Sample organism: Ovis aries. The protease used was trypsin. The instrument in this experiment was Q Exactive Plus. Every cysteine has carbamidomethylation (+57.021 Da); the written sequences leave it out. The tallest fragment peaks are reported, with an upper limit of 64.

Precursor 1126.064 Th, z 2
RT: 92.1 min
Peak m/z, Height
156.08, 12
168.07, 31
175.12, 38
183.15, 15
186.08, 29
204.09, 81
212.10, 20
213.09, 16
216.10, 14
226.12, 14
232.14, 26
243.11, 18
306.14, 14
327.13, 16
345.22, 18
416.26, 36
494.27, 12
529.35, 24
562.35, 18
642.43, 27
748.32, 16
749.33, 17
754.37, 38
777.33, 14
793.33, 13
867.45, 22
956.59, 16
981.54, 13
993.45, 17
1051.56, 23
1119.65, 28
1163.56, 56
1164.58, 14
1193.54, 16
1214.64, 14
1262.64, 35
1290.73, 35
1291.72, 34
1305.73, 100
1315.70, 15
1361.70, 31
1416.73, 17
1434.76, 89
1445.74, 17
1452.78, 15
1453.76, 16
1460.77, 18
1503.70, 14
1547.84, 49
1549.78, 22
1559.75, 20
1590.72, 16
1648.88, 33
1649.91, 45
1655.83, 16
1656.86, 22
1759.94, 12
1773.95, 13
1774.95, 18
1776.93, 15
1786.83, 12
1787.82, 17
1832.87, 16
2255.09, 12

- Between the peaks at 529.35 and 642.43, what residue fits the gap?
  The gap amounts to 113.08; the matching residue is leucine or isoleucine (L/I) at residue mass 113.08.

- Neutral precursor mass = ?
  A neutral mass of 2250.113 Da follows from (m/z − 1.00728) × 2.

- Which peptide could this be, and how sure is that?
  STNGDQTIEGEYNTVLLAIGR 0.99

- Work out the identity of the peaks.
  * 175.12 = y1+
* 232.14 = y2+
* 345.22 = y3+
* 416.26 = y4+
* 529.35 = y5+
* 642.43 = y6+
* 956.59 = y9+
* 1119.65 = y10+
* 1305.73 = y12+
* 1416.73 = y13-H2O+
* 1434.76 = y13+
* 1547.84 = y14+
* 1648.88 = y15+
* 1759.94 = y16-NH3+
* 1776.93 = y16+

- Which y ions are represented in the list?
  y1, y2, y3, y4, y5, y6, y9, y10, y12, y13, y14, y15 and y16.